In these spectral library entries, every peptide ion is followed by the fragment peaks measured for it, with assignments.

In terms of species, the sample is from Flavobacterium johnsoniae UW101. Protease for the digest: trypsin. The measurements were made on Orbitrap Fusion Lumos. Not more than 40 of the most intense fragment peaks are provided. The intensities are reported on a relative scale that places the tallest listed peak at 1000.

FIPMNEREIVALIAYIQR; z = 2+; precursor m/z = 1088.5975
173.266:181
175.118:766 "y1"
233.164:683 "a2"
233.863:199
256.462:219
286.150:364 "y2-NH3"
343.142:316 "internal PMN"
650.359:362 "y5"
650.839:249 "b11^2"
683.845:262
722.932:621 "y12^2"
763.443:255 "y6"
787.950:302
877.530:301
947.560:677 "y8"
950.010:342 "y16-NH3^2"
950.511:543 "y16-NH3^2 M+1"
958.522:695 "y16^2"
1016.860:244
1046.633:660 "y9"
1080.097:504
1080.587:748
1118.744:261
1153.604:304
1159.716:1000 "y10"
1288.753:770 "y11"
1413.756:431 "b12"
1527.837:349
1597.866:261 "b14"
1900.002:511
Certainty: high, 99%